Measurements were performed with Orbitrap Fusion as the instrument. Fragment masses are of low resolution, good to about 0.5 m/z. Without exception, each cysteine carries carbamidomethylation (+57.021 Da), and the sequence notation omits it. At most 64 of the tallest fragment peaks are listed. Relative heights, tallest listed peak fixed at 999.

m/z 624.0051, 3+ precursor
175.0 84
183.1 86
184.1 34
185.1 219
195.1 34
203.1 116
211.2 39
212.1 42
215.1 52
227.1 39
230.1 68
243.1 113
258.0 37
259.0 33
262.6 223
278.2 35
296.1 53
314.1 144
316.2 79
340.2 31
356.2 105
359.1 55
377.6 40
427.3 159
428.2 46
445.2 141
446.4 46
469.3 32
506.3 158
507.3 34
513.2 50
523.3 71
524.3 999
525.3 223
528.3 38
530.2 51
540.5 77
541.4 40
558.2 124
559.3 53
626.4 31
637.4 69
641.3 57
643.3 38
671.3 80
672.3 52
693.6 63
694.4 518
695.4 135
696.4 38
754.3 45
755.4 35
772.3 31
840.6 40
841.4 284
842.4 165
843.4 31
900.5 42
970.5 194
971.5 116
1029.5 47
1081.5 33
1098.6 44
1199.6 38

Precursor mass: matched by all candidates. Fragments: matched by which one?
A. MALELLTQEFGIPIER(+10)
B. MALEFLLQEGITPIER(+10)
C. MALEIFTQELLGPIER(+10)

A; MALELLTQEFGIPIER(+10).

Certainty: almost certain
Assigned peaks:
- a2, 175.0
- y1, 185.1
- b2, 203.1
- y4++, 262.6
- y2-H2O, 296.1
- y2, 314.1
- b3, 316.2
- y3, 427.3
- y3 M+1, 428.2
- b4, 445.2
- b4 M+1, 446.4
- y4-H2O or b9-H2O++, 506.3
- y4, 524.3
- y4 M+1, 525.3
- b5, 558.2
- b5 M+1, 559.3
- y5, 637.4
- b6, 671.3
- y6, 694.4
- y6 M+1, 695.4
- b7-H2O, 754.3
- b7, 772.3
- y7, 841.4
- y7 M+1, 842.4
- b8, 900.5
- y8, 970.5
- y8 M+1, 971.5
- b9, 1029.5
- y9-NH3, 1081.5
- y9, 1098.6
- y10, 1199.6